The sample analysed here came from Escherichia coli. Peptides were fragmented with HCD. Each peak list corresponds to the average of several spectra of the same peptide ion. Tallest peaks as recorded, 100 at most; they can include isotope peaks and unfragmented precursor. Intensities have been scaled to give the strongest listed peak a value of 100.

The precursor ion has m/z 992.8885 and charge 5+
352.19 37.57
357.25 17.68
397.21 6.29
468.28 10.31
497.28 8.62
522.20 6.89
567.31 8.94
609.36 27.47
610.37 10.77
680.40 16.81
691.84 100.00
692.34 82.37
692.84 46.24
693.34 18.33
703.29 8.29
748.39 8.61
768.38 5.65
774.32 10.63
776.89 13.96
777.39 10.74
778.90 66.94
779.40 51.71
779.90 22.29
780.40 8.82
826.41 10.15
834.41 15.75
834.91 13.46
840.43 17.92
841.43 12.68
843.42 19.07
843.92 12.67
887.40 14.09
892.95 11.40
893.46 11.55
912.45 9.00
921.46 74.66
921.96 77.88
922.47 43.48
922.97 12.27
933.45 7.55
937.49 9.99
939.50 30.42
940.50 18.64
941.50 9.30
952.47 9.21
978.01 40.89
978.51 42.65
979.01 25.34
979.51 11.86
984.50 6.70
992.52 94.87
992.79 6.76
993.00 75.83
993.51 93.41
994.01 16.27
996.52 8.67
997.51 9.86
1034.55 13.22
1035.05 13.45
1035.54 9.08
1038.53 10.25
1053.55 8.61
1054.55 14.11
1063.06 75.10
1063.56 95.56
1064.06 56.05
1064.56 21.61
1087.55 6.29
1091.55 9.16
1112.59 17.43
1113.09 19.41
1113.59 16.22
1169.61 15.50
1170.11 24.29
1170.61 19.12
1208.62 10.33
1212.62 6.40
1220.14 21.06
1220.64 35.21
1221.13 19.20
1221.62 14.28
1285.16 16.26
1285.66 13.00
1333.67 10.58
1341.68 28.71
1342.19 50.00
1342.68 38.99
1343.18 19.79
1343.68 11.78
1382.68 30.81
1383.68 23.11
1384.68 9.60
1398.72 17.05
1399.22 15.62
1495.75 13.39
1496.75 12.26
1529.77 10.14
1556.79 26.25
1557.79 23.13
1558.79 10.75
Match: LPDAVIAC(+57.02)VGGGSNAIGMFADFIN(+0.98)ETN(+0.98)VGLIGVEPGGHGIETGEHGAPLK
Estimated confidence: probable, 90%
Monoisotopic mass: 4959.4059 Da
Intensity explained: 60%
Identified fragments: y3 = 357.25 | b4 = 397.21 | y5-17 = 468.28 | int. PDAVIA = 567.31 | b6 = 609.36 | b6 iso1 = 610.37 | b7 = 680.40 | y16(2+) = 778.90 | y16(2+) iso1 = 779.40 | y16(2+) iso2 = 779.90 | y16(2+) iso3 = 780.40 | y17-18(2+) = 834.41 | y17-18(2+) iso1 = 834.91 | b8 = 840.43 | b8 iso1 = 841.43 | y17(2+) = 843.42 | y17(2+) iso1 = 843.92 | y18(2+) = 892.95 | y18(2+) iso1 = 893.46 | y19-18(2+) = 912.45 | y19(2+) = 921.46 | y19(2+) iso1 = 921.96 | y19(2+) iso2 = 922.47 | y19(2+) iso3 = 922.97 | b9 = 939.50 | b9 iso1 = 940.50 | b9 iso2 = 941.50 | y20(2+) = 978.01 | y20(2+) iso1 = 978.51 | y20(2+) iso2 = 979.01 | y20(2+) iso3 = 979.51 | b10 = 996.52 | b10 iso1 = 997.51 | y21(2+) = 1034.55 | y21(2+) iso1 = 1035.05 | y21(2+) iso2 = 1035.54 | y10 = 1038.53 | b11 = 1053.55 | y22-17(2+) = 1054.55 | y22(2+) = 1063.06 | y22(2+) iso1 = 1063.56 | y22(2+) iso2 = 1064.06 | y22(2+) iso3 = 1064.56 | y23(2+) = 1112.59 | y23(2+) iso1 = 1113.09 | y23(2+) iso2 = 1113.59 | y24(2+) = 1170.11 | y24(2+) iso1 = 1170.61 | y12 = 1208.62 | y25(2+) = 1220.64 | y25(2+) iso1 = 1221.13 | y25(2+) iso2 = 1221.62 | y26(2+) = 1285.16 | y26(2+) iso1 = 1285.66 | y27-18(2+) = 1333.67 | b15 = 1382.68 | b15 iso1 = 1383.68 | b15 iso2 = 1384.68 | b16 = 1495.75 | b16 iso1 = 1496.75 | y16 = 1556.79 | y16 iso1 = 1557.79 | y16 iso2 = 1558.79